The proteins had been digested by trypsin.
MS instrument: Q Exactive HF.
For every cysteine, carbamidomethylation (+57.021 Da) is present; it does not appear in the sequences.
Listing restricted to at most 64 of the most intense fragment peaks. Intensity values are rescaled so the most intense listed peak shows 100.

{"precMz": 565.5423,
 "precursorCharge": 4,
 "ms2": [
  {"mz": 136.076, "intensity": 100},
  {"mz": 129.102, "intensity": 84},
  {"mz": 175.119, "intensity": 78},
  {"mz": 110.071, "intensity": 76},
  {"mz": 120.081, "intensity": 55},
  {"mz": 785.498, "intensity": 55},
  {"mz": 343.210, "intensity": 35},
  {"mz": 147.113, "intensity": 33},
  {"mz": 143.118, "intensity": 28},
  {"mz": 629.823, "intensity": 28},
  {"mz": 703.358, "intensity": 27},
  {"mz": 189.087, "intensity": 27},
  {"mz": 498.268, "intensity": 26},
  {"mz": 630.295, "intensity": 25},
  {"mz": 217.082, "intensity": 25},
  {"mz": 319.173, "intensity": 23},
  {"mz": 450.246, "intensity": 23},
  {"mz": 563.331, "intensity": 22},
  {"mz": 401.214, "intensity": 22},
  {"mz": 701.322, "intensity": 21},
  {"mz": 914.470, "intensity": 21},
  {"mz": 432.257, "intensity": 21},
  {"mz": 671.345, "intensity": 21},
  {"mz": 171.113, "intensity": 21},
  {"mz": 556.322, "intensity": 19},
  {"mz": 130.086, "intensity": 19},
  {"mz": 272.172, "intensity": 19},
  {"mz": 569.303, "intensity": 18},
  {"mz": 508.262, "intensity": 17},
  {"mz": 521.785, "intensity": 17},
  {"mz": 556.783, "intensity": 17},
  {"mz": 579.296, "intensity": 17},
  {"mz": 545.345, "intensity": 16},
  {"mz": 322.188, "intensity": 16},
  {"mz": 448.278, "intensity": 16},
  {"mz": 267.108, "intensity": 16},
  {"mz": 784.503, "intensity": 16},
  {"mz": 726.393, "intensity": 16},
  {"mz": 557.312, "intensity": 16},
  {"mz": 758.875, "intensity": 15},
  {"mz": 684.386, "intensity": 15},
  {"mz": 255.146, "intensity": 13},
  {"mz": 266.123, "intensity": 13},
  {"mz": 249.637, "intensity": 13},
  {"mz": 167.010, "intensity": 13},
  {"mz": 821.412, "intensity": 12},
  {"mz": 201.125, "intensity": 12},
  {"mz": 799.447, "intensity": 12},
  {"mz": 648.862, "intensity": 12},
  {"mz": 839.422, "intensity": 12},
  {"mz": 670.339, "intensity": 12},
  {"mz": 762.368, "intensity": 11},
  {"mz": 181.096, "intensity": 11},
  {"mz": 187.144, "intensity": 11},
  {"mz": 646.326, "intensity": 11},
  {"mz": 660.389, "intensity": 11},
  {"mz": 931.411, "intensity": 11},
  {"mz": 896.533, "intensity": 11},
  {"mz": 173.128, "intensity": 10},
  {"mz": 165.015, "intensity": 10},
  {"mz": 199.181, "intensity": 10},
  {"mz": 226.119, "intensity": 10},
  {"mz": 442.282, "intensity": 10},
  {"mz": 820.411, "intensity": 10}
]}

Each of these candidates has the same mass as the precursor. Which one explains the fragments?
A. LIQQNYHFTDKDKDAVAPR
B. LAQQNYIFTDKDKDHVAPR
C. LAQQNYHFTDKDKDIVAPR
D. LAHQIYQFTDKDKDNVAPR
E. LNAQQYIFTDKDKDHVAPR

Candidate D: LAHQIYQFTDKDKDNVAPR. Matched b and y ion counts: 4 for A, 4 for B, 4 for C, 16 for D and 4 for E.

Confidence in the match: 0.99
Assigned peaks:
136.076	imm. Y
175.119	y1
110.071	imm. H
120.081	imm. F
343.210	y3
143.118	int. VA-CO
629.823	y11(2+)
703.358	y12(2+)
189.087	int. TD-CO
217.082	int. TD
450.246	b4
563.331	b5
914.470	y8
671.345	y6
171.113	int. VA
556.322	y5
272.172	y2
521.785	y9(2+)
579.296	y10(2+)
322.188	b3
726.393	b6
758.875	y13-NH3(2+)
255.146	y2-NH3
266.123	int. HQ
799.447	y7
442.282	y4